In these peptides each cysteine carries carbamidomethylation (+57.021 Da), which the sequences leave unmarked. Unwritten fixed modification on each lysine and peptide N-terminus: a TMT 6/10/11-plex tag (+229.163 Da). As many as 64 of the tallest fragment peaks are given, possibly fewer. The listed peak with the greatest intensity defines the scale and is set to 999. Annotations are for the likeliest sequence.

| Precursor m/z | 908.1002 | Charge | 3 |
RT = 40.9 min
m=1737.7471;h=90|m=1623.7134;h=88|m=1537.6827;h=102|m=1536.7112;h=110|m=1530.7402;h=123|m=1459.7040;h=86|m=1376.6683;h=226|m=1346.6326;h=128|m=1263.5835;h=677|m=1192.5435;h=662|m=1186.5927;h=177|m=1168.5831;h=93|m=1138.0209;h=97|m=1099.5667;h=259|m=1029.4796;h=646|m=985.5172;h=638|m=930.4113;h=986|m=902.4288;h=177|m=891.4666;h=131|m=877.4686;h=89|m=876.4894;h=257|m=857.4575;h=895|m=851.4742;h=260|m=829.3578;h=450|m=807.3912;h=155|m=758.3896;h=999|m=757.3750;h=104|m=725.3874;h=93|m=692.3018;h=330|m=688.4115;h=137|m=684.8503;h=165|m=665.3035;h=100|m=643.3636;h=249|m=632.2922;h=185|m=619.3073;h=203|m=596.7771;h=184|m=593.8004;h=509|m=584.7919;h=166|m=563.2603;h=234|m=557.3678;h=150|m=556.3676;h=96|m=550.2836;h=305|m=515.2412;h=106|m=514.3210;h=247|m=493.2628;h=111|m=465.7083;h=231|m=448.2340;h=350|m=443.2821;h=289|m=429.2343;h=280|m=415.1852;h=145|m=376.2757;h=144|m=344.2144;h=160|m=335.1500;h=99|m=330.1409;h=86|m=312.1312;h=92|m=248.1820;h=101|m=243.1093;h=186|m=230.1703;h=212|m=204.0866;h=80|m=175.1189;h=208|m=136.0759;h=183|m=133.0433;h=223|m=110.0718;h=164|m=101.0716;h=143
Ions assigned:
| m/z | ion |
|---|---|
| 175.1189 | y1 +R |
| 335.1500 | y2 +C |
| 448.2340 | y3 +I |
| 563.2603 | y4 +D |
| 692.3018 | y5 +E |
| 829.3578 | y6 +H |
| 415.1852 | y6(2+) |
| 930.4113 | y7 +T |
| 465.7083 | y7(2+) |
| 1029.4796 | y8 +V |
| 515.2412 | y8(2+) |
| 1192.5435 | y9 +Y |
| 596.7771 | y9(2+) |
| 1263.5835 | y10 +A |
| 632.2922 | y10(2+) |
| 1376.6683 | y11 +L |
| 1536.7112 | y12 +C |
| 1623.7134 | y13 +S |
| 1737.7471 | y14 +N |
| 344.2144 | b1 +N |
| 443.2821 | b2 +V |
| 514.3210 | b3 +A |
| 643.3636 | b4 +E |
| 758.3896 | b5 +D |
| 857.4575 | b6 +V |
| 985.5172 | b7 +Q |
| 1099.5667 | b8 +N |
| 1186.5927 | b9 +S |
| 1346.6326 | b10 +C |
| 1459.7040 | b11 +L |
| 1530.7402 | b12 +A |
| 1138.0209 | b18(2+) |
| 1168.5831 | b9-18 |
| 902.4288 | prec-17(3+) |
| 243.1093 | internal QN |
| 312.1312 | internal QNS-18 |
| 330.1409 | internal QNS |
| 101.0716 | immonium Q |
| 110.0718 | immonium H |
| 133.0433 | immonium C(cam) |
| 136.0759 | immonium Y |
| 230.1703 | cleaved tag |
Matches: {"NVAEDVQNSCLAYVTHEDICR": "99%"}
PTMs: only the fixed ones; Formula: C110[13C]4H181N32[15N]O40S2; Calculated mass: 2721.2690 Da; Error: +3.6 ppm; Explained intensity: 76%; Bonds covered: 20 of 20; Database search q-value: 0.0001; Neutral mass: 2721.279 Da

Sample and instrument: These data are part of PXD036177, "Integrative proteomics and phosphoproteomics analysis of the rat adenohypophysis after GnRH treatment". Taxon: Rattus norvegicus. Adenohypophysis lysed in 8 M urea, reduced, alkylated, trypsin digested, TMT labelled, high-pH reverse-phase fractionated, IMAC phosphopeptide enrichment; EASY-nLC 1200 nanoLC coupled to Q Exactive HF-X, DDA, MaxQuant. Experimental condition: material: adenohypophysis; multiplexed conditions: negative control and GnRH (gonadorelin) treated. Proteins were proteolysed with trypsin. Fragmentation was carried out by HCD.